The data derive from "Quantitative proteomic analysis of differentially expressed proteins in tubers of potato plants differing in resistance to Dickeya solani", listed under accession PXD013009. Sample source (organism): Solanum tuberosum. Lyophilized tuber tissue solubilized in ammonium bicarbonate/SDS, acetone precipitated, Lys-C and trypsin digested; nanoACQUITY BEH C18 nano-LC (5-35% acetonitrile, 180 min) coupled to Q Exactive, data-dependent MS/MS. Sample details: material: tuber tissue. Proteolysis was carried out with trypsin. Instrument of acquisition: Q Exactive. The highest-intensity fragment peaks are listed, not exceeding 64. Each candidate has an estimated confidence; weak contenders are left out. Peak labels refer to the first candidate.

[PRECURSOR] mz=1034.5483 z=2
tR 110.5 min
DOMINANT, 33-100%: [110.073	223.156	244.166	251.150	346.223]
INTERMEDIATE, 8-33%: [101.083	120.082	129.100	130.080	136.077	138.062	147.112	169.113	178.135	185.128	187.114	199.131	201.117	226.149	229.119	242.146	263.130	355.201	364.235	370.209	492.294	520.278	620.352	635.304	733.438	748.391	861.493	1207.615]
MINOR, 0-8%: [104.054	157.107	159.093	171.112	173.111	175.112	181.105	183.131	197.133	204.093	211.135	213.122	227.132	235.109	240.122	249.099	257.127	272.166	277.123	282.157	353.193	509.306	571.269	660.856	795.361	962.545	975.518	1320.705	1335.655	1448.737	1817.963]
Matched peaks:
imm M 104.054
imm H 110.073
imm F 120.082
y1 147.112
a2 223.156
ID internal 229.119
y2 244.166
b2 251.150
QQ internal 257.127
b3-H2O 346.223
y3-H2O 355.201
b3 364.235
LQQ internal 370.209
b4 492.294
y4 520.278
b5 620.352
y5 635.304
b11(2+) 660.856
b6 733.438
y6 748.391
b7 861.493
b8 962.545
y8 975.518
b10 1207.615
b11 1320.705
y11 1335.655
y12 1448.737
y15 1817.963
Possible sequences:
1) HILQQLQTMNIIDFEPK (0.99)
Formula: C93H150N24O27S
Mass error: -0.1 ppm
Matched intensity: 66%
Protein match: 40S ribosomal protein S19 (M1CA24)
Location: 103-119
Measured neutral mass: 2067.082 Da